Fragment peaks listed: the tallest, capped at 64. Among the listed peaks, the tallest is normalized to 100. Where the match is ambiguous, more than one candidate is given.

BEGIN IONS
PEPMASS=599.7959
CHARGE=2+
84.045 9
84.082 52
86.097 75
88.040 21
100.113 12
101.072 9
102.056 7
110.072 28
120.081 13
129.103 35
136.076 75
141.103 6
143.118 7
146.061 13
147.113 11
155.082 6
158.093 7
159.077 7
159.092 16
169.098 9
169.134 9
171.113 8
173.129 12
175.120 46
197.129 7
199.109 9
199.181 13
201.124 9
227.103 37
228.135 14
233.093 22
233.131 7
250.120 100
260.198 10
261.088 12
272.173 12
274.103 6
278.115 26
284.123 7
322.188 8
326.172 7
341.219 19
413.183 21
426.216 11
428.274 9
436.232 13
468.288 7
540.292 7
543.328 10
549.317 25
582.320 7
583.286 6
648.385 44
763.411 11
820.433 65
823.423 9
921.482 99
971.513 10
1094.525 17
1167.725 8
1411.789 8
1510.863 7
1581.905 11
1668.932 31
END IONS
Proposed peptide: NYTGDVLNFR - very high
Modified residues: none; Elemental formula: C53H79N15O17; Calculated mass: 1197.5778 Da; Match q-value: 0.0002; Species: Streptomyces rimosus; Stretches of unproven order: N1-Y2
Ion assignments:
immonium L/I 86.097
immonium D 88.040
immonium F 120.081
immonium Y 136.076
y1-NH3 158.093
TG internal 159.077
y1 175.120
LN internal 228.135
a2 250.120
b2-NH3 261.088
TGD internal 274.103
b2 278.115
y2 322.188
y3 436.232
y4 549.317
y5 648.385
y6 763.411
y7 820.433
y8 921.482

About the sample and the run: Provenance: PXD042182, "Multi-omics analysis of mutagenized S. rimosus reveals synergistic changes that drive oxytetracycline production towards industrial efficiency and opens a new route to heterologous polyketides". organism=Streptomyces rimosus subsp. rimosus. The sample: material: cells. Proteins were subjected to digestion with trypsin. Spectra were acquired on Q Exactive HF. Processing: isotope clusters collapsed and converted to charge 1; other peaks left as measured.